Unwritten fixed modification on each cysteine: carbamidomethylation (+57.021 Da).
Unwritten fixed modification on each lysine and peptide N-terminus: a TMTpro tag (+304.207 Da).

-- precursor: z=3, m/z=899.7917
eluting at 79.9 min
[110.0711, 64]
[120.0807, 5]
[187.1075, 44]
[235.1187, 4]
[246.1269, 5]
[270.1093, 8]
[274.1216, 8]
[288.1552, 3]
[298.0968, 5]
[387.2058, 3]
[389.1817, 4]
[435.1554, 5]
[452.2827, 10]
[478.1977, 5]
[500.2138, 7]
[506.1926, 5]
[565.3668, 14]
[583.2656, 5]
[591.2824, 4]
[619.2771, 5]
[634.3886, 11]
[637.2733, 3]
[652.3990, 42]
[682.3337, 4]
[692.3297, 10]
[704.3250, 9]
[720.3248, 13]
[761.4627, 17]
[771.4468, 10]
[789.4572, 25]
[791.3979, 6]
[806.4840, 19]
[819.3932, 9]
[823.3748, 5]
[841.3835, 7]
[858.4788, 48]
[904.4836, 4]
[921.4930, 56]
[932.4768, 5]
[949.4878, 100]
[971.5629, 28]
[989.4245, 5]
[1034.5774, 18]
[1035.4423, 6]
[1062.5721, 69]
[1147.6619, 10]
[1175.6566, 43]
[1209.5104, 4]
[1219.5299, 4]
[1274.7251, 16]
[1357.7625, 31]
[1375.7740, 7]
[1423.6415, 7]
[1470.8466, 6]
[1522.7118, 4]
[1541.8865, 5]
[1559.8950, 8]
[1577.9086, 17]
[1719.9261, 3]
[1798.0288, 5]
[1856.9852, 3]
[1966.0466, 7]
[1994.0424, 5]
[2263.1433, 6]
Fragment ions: 187.1075 y2 +PA | 288.1552 y3 +T | 704.3250 y7 | 841.3835 y8 +H | 1209.5104 y11 +ACH | 1423.6415 y13 +TL | 1522.7118 y14 +V | 452.2827 b1 +F | 565.3668 b2 +L | 652.3990 b3 +S | 789.4572 b4 +H | 949.4878 b5 +C | 1062.5721 b6 +L | 1175.6566 b7 +L | 1274.7251 b8 +V | 1375.7740 b9 +T | 1559.8950 b11 +LA | 1719.9261 b12 +C | 1856.9852 b13 +H | 1994.0424 b14 +H | 2263.1433 b17 +PGD | 823.3748 y8-18 | 634.3886 b3-18 | 771.4468 b4-18 | 1357.7625 b9-18 | 1470.8466 b10-18 | 1541.8865 b11-18 | 761.4627 a4 | 921.4930 a5 | 1034.5774 a6 | 1147.6619 a7 | 1966.0466 a14 | 235.1187 internal-HP | 246.1269 internal-CL-28 | 270.1093 internal-PGD | 274.1216 internal-CL | 298.0968 internal-HC | 387.2058 internal-CLL | 435.1554 internal-CHH | 506.1926 internal-ACHH | 110.0711 Imm-H | 120.0807 Imm-F
Sequence: FLSHCLLVTLACHHPGDFTPA, very strong
Modifications: only the fixed ones; Backbone bonds with an ion: 17 of 20; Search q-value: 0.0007; Cleavage: one end was not made by the enzyme; Stretches of unproven order: P15-D17, P20-A21

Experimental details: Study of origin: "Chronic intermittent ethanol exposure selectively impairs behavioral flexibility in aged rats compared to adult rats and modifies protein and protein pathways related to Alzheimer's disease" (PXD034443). The sample is from Rattus norvegicus. Experimental condition: material: hippocampus; time: aged (70 weeks old at start); tmt mix: ethanol gavage and water gavage rats; fraction: 20. Digestion was done with trypsin. Spectrometer: Q Exactive HF.